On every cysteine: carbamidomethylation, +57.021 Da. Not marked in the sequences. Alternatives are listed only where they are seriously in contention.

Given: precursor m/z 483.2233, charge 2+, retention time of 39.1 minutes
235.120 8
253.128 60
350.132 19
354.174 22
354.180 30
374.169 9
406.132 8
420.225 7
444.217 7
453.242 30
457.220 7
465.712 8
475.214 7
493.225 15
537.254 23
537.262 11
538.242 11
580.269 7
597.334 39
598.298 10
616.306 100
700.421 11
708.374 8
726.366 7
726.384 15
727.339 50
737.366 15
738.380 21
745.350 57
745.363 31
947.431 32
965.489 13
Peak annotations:
253.128  y2
354.180  y3
453.242  y4
616.306  y5
745.350  y6
350.132  b3
598.298  y5-H2O
727.339  y6-H2O
493.225  internal EYVT
Candidate sequences: {"GYEYVTPH": "very strong, 99%"}
Modifications: none | Molecular formula: C45H60N10O14 | Calculated monoisotopic mass: 964.4290 Da | Error: +3.1 ppm | Share of listed intensity explained: 53% | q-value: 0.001 | Order not fixed by the main ion series: G1-Y2, P7-H8

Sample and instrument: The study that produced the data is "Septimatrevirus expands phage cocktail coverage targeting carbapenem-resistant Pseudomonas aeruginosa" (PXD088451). Proteolysis: trypsin. Spectrometer: timsTOF HT.